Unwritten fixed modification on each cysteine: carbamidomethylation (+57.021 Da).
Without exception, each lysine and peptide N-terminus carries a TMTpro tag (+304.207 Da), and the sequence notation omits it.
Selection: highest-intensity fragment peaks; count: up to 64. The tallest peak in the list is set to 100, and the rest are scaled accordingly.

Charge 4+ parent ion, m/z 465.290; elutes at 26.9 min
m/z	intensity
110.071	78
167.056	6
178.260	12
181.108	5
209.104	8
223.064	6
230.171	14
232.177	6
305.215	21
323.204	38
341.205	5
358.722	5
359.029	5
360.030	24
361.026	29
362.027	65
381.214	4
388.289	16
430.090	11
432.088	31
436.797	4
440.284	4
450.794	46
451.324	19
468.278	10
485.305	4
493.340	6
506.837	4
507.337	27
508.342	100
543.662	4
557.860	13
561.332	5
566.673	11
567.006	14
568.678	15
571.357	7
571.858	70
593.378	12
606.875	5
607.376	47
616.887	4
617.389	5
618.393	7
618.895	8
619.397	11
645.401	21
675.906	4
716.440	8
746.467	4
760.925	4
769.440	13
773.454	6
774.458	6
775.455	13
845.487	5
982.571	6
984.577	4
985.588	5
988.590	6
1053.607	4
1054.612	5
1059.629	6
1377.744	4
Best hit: YKIEAHGK (prob. 99%)
Modifications: only the fixed ones
Formula: C67[13C]21H143N15[15N]6O21
Monoisotopic mass: 1857.1294 Da
Share of listed intensity explained: 53%
Protein match: Titin (Ttn, A2ASS6)
Measured neutral mass: 1857.131 Da
Residues the ladder does not order: none
Matched peaks: 110.071 -> imm(H) | 181.108 -> int AH-CO | 209.104 -> int AH | 305.215 -> whole tag | 323.204 -> y3++ | 358.722 -> y4++ | 440.284 -> a1 | 450.794 -> b2++ | 451.324 -> y1 | 468.278 -> b1 | 507.337 -> b3++ | 508.342 -> y2 | 571.858 -> b4++ | 607.376 -> b5++ | 645.401 -> y3 | 675.906 -> b6++ | 716.440 -> y4 | 845.487 -> y5

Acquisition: Sample species: Mus musculus. Sample details: material: heart. The proteins were cleaved with trypsin. Mass spectrometer: Orbitrap Fusion Lumos. Fragmentation method: HCD.